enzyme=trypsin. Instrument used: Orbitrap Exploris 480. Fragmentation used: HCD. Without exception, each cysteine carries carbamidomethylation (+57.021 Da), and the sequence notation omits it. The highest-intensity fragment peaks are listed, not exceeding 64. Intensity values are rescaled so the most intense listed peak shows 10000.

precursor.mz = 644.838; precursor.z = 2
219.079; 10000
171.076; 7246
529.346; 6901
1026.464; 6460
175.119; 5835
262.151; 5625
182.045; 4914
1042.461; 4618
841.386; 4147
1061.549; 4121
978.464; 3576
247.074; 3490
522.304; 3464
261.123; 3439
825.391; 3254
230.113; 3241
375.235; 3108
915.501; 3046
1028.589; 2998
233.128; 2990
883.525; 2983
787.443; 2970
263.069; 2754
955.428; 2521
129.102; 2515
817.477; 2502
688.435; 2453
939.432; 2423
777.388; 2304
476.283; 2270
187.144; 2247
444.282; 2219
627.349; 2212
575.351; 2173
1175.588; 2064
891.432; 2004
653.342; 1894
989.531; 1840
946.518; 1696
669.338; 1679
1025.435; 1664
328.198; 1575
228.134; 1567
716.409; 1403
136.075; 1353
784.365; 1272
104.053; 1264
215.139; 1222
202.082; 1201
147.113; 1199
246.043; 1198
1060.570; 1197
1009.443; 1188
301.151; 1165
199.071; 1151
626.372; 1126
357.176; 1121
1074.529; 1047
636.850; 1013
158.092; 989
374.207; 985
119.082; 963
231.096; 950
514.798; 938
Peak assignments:
- y1 +R, 175.119
- y2 +S, 262.151
- y3 +I, 375.235
- y4 +T, 476.283
- y5 +V, 575.351
- y6 +L, 688.435
- y7 +E, 817.477
- y8 +E, 946.518
- y9 +D, 1061.549
- y10 +N, 1175.588
- b2 +IN, 228.134
- y1-17, 158.092
Sequence: INDEELVTISR - 90%
Modified residues: none
Monoisotopic mass: 1287.6670 Da
Bonds covered: 10 of 10
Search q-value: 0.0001
Further peaks fit a co-eluting peptide: DMSNGDM(ox)FLSR [z=2] - b2 247.074, y4 522.304, y5 669.338, y6 784.365, y7 841.386, y8 955.428, y9 1042.461